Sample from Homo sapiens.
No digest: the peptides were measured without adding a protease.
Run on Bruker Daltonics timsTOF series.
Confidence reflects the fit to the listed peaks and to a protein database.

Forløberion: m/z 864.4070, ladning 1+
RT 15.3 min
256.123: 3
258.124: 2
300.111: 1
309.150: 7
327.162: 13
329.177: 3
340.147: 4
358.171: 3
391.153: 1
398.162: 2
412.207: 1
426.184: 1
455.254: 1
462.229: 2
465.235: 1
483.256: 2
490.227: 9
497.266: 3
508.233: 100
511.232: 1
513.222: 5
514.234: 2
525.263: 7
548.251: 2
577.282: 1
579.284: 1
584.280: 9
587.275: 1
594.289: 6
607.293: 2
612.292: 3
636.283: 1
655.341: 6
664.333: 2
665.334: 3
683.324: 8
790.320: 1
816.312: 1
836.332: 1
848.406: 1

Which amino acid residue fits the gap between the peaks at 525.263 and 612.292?
The separation is 87.029, consistent with serine (S) at residue mass 87.032.

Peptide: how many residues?
Length: 9 residues.

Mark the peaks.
{"y3 +SAY": 340.147, "y5 +PA": 508.233, "y6 +V": 607.293, "y7 +G": 664.333, "b6": 525.263, "b7 +S": 612.292, "b8 +A": 683.324, "y5-H2O": 490.227, "b7-H2O": 594.289, "b8-H2O": 665.334, "a6": 497.266, "a8": 655.341, "int. PAS": 256.123, "int. PASA": 327.162}

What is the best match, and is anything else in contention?
AEGVPASAY
Probability correct: 0.99

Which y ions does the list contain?
y3, y5, y6 and y7.

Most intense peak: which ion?
m/z 508.233 is due to y5, that is, the last 5 residues (PASAY), charge 1+.